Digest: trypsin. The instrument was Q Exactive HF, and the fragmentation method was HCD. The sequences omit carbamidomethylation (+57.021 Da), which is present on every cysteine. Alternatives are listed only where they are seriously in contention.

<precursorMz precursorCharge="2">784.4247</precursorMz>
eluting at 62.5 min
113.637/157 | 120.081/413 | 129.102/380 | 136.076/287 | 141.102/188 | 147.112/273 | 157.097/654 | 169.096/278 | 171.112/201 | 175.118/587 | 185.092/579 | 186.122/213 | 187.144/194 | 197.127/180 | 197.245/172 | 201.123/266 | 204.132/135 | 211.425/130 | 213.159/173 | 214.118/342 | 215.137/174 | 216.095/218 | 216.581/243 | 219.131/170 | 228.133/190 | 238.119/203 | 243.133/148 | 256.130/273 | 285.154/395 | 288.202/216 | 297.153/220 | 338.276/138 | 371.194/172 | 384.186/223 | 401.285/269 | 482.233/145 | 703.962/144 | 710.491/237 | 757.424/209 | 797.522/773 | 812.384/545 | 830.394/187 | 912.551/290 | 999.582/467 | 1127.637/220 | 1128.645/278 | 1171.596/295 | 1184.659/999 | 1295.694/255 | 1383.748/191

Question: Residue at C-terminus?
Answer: That is arginine (R).

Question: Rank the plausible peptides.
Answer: SPAQGQSDSPIVLLR
Confidence: 99%

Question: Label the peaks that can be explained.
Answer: 1184.66 y(11), 797.52 y(7), 157.10 a(2), 175.12 y(1), 185.09 b(2), 999.58 y(9), 912.55 y(8), 1128.65 y(10) M+1, 169.10 internal-PA, 256.13 b(3), 401.29 y(3), 1295.69 y(12)-NH3, 710.49 y(6), 384.19 b(4), 1127.64 y(10), 297.15 internal-PAQ, 216.10 internal-QS, 288.20 y(2), 238.12 b(3)-H2O, 1383.75 y(13), 228.13 a(3), 141.10 internal-PA-CO, 213.16 internal-IV, 482.23 internal-PAQGQ

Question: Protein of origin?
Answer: Cilia- and flagella-associated protein 45 (CFAP45, Q9UL16), residues 44 to 58.

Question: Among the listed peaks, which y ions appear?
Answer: y1, y2, y3, y6, y7, y8, y9, y10, y11 and y13.